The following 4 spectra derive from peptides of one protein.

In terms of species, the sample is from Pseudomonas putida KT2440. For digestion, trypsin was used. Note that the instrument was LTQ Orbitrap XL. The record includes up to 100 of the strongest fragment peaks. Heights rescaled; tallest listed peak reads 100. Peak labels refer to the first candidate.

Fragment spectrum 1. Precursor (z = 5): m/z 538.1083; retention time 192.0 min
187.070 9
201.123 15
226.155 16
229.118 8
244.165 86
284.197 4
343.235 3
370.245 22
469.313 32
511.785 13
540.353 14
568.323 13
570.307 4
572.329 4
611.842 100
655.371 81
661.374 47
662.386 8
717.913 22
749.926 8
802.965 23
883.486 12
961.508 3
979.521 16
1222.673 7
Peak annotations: y11²⁺ 611.842; y2 244.165; b6 655.371; y12²⁺ 661.374; b4 469.313; y15²⁺ 802.965; b3 370.245; y13²⁺ 717.913; b4-H2O²⁺ 226.155; int(SI) 201.123; b5 540.353; y9²⁺ 511.785; y10²⁺ 568.323; b8 883.486; int(AD) 187.070; int(DL) 229.118; y11 1222.673; y5-NH3²⁺ 284.197; b11²⁺ 570.307; y3 343.235
Proposed sequence: KQIVADLDAQGLLVSIDDHALKVPK
Chance of being right: 99%

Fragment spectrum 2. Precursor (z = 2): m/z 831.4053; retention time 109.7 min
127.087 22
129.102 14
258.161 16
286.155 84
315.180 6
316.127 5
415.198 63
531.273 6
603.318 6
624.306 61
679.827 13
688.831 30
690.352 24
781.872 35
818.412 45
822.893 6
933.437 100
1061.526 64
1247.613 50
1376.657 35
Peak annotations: y9 933.437; b2 286.155; y10 1061.526; b3 415.198; y11²⁺ 624.306; y11 1247.613; y8 818.412; y12 1376.657; y13²⁺ 781.872; y12²⁺ 688.831; y7 690.352; a2 258.161; y12-H2O²⁺ 679.827; int(WK) 315.180; y6 603.318; y10²⁺ 531.273; precursor-NH3²⁺ 822.893; int(WE) 316.127
Proposed sequence: VWEWKDQSGGNISR
Chance of being right: 99%

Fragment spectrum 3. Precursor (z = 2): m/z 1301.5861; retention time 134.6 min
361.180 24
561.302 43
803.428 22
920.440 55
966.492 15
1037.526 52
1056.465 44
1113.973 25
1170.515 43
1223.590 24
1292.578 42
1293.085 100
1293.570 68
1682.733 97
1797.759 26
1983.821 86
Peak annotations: precursor-NH3²⁺ 1293.085; y15 1682.733; y18 1983.821; b8 920.440; y9 1037.526; y19²⁺ 1056.465; y5 561.302; y21²⁺ 1170.515; precursor-H2O²⁺ 1292.578; y16 1797.759; y20²⁺ 1113.973; y3 361.180; y11 1223.590; y7 803.428; y8 966.492
Proposed sequence: YVLDKGEDC[+57.0215]GQNGEAYELSLADR
Chance of being right: 99%

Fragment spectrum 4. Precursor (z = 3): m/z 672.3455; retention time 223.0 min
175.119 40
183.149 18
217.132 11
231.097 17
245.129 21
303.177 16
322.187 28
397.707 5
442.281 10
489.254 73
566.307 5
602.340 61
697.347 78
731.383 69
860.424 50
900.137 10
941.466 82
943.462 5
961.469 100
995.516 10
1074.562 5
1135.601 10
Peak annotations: y7 961.469; b8 941.466; b6 697.347; y3 489.254; y5 731.383; y4 602.340; y6 860.424; y1 175.119; b3 322.187; y3²⁺ 245.129; int(TE) 231.097; y2 303.177; y8 1074.562; y7-H2O 943.462; b5 566.307; b7²⁺ 397.707
Proposed sequence: LAHPFMPFITEEIWQR
Chance of being right: 99%

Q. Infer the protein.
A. Valine--tRNA ligase (valS, Q88P76).

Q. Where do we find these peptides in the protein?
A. VWEWKDQSGGNISR (111-124), KQIVADLDAQGLLVSIDDHALKVPK (339-363), YVLDKGEDCGQNGEAYELSLADR (648-670), LAHPFMPFITEEIWQR (746-761).

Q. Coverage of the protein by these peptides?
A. Sequence coverage is 8% (78 of 948 residues).